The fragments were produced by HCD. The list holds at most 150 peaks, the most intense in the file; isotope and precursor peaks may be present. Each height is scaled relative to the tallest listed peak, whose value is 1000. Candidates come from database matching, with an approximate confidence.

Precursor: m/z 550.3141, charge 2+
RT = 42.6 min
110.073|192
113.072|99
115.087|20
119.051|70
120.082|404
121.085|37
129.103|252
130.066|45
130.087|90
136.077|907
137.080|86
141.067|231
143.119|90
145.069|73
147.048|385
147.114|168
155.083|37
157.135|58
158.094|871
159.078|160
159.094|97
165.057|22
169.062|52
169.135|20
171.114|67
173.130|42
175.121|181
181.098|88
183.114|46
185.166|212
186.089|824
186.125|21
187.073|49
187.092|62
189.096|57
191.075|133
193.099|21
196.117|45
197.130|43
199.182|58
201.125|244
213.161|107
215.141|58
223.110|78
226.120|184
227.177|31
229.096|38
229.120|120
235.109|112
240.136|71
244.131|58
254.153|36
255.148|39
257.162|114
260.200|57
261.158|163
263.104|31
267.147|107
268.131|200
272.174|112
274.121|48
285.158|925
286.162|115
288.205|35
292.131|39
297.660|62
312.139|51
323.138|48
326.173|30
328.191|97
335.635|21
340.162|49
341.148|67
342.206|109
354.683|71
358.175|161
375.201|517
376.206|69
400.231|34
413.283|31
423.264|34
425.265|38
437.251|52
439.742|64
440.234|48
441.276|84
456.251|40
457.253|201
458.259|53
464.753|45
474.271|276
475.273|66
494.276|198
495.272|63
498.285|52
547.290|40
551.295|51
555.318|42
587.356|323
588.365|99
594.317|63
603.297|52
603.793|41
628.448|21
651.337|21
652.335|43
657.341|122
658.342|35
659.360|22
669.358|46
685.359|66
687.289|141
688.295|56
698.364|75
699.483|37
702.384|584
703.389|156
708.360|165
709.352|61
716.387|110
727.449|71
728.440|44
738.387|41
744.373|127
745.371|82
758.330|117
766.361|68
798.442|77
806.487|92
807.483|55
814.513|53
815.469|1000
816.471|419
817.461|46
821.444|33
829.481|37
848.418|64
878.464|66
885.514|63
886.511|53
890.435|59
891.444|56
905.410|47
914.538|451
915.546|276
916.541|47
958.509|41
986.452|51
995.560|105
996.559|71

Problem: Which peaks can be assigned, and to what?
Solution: 815.469: y7; 285.158: b3; 158.094: a2; 186.089: b2; 702.384: y6; 375.201: y3; 914.538: y8; 816.471: y7 13C; 587.356: y5; 474.271: y4; 915.546: y8 13C; 129.103: y1-18; 201.125: int LD-28; 185.166: int VL-28; 268.131: b3-17; 147.114: y1; 261.158: y2; 358.175: y3-17; 703.389: y6 13C; 229.120: int LD; 286.162: b3 13C; 257.162: a3; 342.206: int LDL; 213.161: int VL; 267.147: b3-18; 588.365: y5 13C; 328.191: int VLD; 130.087: y1-17; 143.119: int AV-28; 441.276: int VLDL; 798.442: y7-17; 376.206: y3 13C; 171.114: int AV; 475.273: y4 13C; 685.359: y6-17; 187.092: b2 13C; 244.131: y2-17; 169.062: b2-17; 229.096: int NN

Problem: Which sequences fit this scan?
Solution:
* NAVLDLVNNK | 99%

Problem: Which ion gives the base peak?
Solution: Ion: y7. m/z: 815.469. Corresponds to the last 7 residues (LDLVNNK), charge 1+.

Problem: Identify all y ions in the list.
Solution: y1, y2, y3, y4, y5, y6, y7 and y8.